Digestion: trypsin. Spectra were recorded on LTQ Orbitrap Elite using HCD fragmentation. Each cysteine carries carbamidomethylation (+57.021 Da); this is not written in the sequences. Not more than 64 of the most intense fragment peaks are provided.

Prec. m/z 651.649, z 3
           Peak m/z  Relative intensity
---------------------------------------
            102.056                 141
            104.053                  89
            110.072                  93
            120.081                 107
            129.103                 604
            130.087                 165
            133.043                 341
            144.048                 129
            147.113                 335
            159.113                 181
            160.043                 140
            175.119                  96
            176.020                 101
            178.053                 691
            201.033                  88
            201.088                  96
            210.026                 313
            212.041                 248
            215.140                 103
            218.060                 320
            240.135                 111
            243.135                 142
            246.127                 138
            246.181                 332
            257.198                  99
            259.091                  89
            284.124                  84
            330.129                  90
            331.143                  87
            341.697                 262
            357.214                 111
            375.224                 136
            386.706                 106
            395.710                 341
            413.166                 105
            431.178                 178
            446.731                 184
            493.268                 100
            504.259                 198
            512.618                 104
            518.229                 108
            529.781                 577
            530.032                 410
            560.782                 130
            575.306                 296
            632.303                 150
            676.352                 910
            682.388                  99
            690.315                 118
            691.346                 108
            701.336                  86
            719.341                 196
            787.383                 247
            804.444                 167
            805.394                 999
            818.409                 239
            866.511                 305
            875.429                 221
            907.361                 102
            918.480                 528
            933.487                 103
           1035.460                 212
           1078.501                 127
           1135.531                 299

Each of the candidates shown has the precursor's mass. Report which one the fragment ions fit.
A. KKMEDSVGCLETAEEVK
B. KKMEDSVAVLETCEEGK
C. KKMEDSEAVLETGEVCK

Choice A, KKMEDSVGCLETAEEVK. In terms of matched b and y ions, the counts are 17 for A, 7 for B and 5 for C.

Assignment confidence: very strong
Annotation: Imm-E = 102.056, Imm-M = 104.053, b2++ = 129.103, y1-NH3+ = 130.087, Imm-C(cam) = 133.043, y1+ = 147.113, int AE = 201.088, int LE-CO = 215.140, int GC = 218.060, int LE = 243.135, y2+ = 246.181, b2+ = 257.198, int EE = 259.091, int AEE = 330.129, int GCL = 331.143, y3-H2O+ = 357.214, y3+ = 375.224, int EDSV = 431.178, b9++ = 518.229, y5+ = 575.306, b5+ = 632.303, y6+ = 676.352, a6+ = 691.346, b6-H2O+ = 701.336, b6+ = 719.341, y7-H2O+ = 787.383, y7+ = 805.394, b7+ = 818.409, b8+ = 875.429, y8+ = 918.480, b9+ = 1035.460, y9+ = 1078.501, y10+ = 1135.531